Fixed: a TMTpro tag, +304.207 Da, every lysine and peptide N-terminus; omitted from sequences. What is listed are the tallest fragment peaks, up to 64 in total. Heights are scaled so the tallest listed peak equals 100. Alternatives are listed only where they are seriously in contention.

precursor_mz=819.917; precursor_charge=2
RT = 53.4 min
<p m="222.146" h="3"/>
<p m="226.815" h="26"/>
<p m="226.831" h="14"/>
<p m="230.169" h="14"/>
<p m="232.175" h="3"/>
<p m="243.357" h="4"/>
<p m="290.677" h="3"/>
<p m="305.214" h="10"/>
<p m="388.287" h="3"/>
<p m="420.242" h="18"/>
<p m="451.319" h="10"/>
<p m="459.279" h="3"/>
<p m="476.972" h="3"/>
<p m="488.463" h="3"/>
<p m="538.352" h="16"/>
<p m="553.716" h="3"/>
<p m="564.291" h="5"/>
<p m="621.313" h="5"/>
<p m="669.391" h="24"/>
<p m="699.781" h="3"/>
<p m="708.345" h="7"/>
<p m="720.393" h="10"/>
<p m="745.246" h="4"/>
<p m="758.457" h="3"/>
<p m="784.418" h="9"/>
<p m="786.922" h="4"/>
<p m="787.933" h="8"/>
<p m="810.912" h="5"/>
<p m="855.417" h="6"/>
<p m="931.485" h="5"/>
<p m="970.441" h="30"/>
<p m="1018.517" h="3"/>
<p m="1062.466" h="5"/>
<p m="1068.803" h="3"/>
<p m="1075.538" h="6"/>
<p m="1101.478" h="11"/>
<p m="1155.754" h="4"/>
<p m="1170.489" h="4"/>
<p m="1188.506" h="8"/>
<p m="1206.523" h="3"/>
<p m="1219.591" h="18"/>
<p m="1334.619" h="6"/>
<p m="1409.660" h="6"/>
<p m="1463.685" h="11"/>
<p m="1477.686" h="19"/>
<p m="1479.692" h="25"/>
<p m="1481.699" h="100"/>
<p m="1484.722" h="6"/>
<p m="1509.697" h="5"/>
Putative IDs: {"DGSGSFDMSK": "99%"}
Molecular formula: C57[13C]14H113N13[15N]4O24S
Intensity explained: 39%
Source protein: Outer membrane protein beta-barrel domain-containing protein (Bd1000, Q6MP64)
Protein positions: 101-110
Species: Bdellovibrio bacteriovorus
Observed mass: 1637.819 Da
What each peak is:
<p m="222.146" h="3"/> ?
<p m="226.815" h="26"/> ?
<p m="226.831" h="14"/> ?
<p m="230.169" h="14"/> ?
<p m="232.175" h="3"/> ?
<p m="243.357" h="4"/> ?
<p m="290.677" h="3"/> ?
<p m="305.214" h="10"/> whole tag
<p m="388.287" h="3"/> ?
<p m="420.242" h="18"/> b1
<p m="451.319" h="10"/> y1
<p m="459.279" h="3"/> ?
<p m="476.972" h="3"/> ?
<p m="488.463" h="3"/> ?
<p m="538.352" h="16"/> y2
<p m="553.716" h="3"/> ?
<p m="564.291" h="5"/> b3
<p m="621.313" h="5"/> b4
<p m="669.391" h="24"/> y3
<p m="699.781" h="3"/> ?
<p m="708.345" h="7"/> b5
<p m="720.393" h="10"/> ?
<p m="745.246" h="4"/> ?
<p m="758.457" h="3"/> ?
<p m="784.418" h="9"/> y4
<p m="786.922" h="4"/> ?
<p m="787.933" h="8"/> ?
<p m="810.912" h="5"/> precursor-H2O 2+
<p m="855.417" h="6"/> b6
<p m="931.485" h="5"/> y5
<p m="970.441" h="30"/> b7
<p m="1018.517" h="3"/> y6
<p m="1062.466" h="5"/> ?
<p m="1068.803" h="3"/> ?
<p m="1075.538" h="6"/> y7
<p m="1101.478" h="11"/> b8
<p m="1155.754" h="4"/> ?
<p m="1170.489" h="4"/> ?
<p m="1188.506" h="8"/> b9
<p m="1206.523" h="3"/> ?
<p m="1219.591" h="18"/> y9
<p m="1334.619" h="6"/> ?
<p m="1409.660" h="6"/> ?
<p m="1463.685" h="11"/> ?
<p m="1477.686" h="19"/> ?
<p m="1479.692" h="25"/> ?
<p m="1481.699" h="100"/> ?
<p m="1484.722" h="6"/> ?
<p m="1509.697" h="5"/> ?

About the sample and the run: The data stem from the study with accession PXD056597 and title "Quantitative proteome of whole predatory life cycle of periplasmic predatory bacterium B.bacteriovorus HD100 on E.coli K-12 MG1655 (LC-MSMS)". Sample origin: Bdellovibrio bacteriovorus HD100. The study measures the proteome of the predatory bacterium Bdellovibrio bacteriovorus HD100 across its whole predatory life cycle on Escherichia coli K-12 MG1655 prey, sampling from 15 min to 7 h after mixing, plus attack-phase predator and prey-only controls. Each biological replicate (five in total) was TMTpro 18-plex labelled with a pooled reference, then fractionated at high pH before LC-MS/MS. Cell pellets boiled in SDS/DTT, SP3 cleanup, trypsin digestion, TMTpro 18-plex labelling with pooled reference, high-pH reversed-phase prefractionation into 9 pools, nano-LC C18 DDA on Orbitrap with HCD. Recorded for this sample: strain: HD100 and K-12 MG1655; material: cell pellet; genotype: wild type; medium: Ca/HEPES buffer. Proteolysis: trypsin. Spectra were acquired on Orbitrap Fusion Lumos.